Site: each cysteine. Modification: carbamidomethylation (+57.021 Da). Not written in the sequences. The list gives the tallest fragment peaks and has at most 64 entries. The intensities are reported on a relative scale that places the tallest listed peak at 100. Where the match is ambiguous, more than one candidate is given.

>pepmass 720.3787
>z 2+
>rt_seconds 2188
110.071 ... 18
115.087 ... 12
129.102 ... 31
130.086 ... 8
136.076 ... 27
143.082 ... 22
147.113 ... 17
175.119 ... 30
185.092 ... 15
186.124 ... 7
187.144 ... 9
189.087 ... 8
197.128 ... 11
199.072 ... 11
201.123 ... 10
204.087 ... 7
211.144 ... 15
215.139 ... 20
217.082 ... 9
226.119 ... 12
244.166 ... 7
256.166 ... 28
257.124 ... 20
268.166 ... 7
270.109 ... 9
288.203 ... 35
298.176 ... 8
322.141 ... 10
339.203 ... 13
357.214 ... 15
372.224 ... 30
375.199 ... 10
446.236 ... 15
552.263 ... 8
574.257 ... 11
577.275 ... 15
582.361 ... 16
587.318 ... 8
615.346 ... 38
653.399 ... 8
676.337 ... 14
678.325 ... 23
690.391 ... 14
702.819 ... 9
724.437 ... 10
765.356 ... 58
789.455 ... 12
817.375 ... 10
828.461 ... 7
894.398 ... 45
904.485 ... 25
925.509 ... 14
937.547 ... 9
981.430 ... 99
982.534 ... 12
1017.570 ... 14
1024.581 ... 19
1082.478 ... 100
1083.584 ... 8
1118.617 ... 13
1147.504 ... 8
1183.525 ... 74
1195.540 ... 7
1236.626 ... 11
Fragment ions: 147.113 (y1+ +K), 372.224 (y3+ +PQ), 582.361 (y5+ +PL), 653.399 (y6+ +A), 724.437 (y7+ +A), 937.547 (y10+ +GGV), 1024.581 (y11+ +S), 217.082 (b2+ +DT), 129.102 (y1-H2O+), 130.086 (y1-NH3+), 199.072 (b2-H2O+), 270.109 (b3-H2O+), 189.087 (a2+)
Best candidate: DTAGASGGVAAPLPQK (prob. 90%)
PTMs: none; Theoretical neutral mass: 1438.7416 Da; Mass error: +0.9 ppm; Share of listed intensity explained: 15%; From protein: Low-density lipoprotein receptor-related protein 12 (Lrp12, Q8BUJ9); Species: Mus musculus; Precursor neutral mass: 1438.743 Da

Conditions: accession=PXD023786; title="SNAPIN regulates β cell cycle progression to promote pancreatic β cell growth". The sample was taken from Mus musculus. The sample: strain: Min6; material: pancreatic beta cell line cells; treatment: anti-Flag pull-down; extract: Flag immunoprecipitation eluate. Protease: trypsin. The measurements used Orbitrap Fusion Lumos as the mass spectrometer and HCD for fragmentation.